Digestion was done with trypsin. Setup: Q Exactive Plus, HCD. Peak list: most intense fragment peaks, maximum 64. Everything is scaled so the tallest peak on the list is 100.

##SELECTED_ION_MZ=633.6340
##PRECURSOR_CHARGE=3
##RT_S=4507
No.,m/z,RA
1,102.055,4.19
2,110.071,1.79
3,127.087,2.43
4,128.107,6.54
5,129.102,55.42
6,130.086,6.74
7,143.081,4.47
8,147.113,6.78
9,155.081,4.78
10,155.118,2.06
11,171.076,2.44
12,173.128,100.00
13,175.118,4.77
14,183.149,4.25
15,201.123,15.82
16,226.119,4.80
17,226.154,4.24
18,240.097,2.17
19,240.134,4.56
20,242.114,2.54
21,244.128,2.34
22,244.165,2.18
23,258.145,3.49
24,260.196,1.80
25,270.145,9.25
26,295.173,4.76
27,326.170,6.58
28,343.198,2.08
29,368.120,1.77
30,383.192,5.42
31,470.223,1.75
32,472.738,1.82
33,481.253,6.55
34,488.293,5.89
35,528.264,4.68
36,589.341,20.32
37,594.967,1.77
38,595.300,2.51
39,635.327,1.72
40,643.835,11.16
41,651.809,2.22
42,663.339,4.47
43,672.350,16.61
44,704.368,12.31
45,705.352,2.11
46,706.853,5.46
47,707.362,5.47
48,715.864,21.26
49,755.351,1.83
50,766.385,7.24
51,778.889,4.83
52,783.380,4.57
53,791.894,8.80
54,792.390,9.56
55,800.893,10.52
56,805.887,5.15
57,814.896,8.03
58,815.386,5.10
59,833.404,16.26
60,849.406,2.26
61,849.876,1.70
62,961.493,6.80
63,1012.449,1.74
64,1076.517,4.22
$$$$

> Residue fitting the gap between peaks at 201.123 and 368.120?
Gap: 166.997 | Match: serine (S) with phosphorylation | Residue mass: 166.998

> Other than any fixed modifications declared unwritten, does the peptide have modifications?
Yes. Reportable: phosphorylation on S3.

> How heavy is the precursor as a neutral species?
It is 1897.880 Da, since (m/z − 1.00728) × 3 gives that value.

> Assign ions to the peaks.
147.113 y1, 488.293 y4, 589.341 y5, 295.173 y5^2, 704.368 y6, 833.404 y7, 961.493 y8, 481.253 y8^2, 1076.517 y9, 595.300 y10^2, 643.835 y11^2, 672.350 y12^2, 715.864 y13^2, 766.385 y14^2, 849.876 y15^2, 201.123 b2, 368.120 b3, 129.102 y1-H2O, 130.086 y1-NH3, 258.145 y2-NH3, 815.386 y7-H2O, 472.738 y8-NH3^2, 635.327 y11-NH3^2, 663.339 y12-H2O^2, 706.853 y13-H2O^2, 707.362 y13-NH3^2, 800.893 y15-H3PO4^2, 270.145 b3-H3PO4, 173.128 a2, 127.087 internal GP-CO, 155.081 internal GP, 242.114 internal SGP, 244.128 internal DK, 326.170 internal PLD, 383.192 internal GPLD, 102.055 immonium E

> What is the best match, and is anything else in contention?
- SIS[Phospho]TSGPLDKEDTGRQK	99%

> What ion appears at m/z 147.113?
m/z 147.113 is identified as y1, representing the last residue (K), charge 1+.